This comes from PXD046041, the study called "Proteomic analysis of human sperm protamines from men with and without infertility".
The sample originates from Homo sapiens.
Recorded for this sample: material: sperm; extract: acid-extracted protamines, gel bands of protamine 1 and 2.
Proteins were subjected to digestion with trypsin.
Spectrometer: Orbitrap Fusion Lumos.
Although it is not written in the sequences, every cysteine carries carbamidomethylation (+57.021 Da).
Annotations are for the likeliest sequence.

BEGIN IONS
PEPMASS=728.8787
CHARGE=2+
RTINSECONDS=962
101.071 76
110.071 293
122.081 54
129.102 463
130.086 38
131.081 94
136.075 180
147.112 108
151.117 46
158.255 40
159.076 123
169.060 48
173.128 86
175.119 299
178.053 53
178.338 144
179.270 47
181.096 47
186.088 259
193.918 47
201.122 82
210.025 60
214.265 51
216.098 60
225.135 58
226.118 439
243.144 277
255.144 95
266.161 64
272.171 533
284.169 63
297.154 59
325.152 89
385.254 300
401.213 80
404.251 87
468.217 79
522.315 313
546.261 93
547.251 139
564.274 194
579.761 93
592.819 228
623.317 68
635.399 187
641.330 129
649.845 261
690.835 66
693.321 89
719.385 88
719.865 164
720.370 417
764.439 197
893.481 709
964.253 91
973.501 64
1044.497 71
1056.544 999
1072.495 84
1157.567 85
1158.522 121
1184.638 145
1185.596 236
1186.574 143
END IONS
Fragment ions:
y1	175.119
y2	272.171
y3	385.254
y4	522.315
y5	635.399
y6	764.439
y7	893.481
y8	1056.544
y9	1184.638
y9^2+	592.819
y10^2+	649.845
b2	159.076
b4	401.213
b5	564.274
b6	693.321
b9	1072.495
b10	1185.596
y2-NH3	255.144
y10-NH3^2+	641.330
b5-H2O	546.261
b5-NH3	547.251
a2	131.081
parent-H2O^2+	719.865
parent-NH3^2+	720.370
internal AN	186.088
internal NK	243.144
imm H	110.071
imm Y	136.075
Ranked matches:
* SANKYEEIHLPR: 0.99
Formula: C64H101N19O20
Error: -2.9 ppm
Intensity explained: 68%
Cleavages seen: 10 of 11
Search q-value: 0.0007
Measured neutral mass: 1455.743 Da
Order taken from the database: S1-A2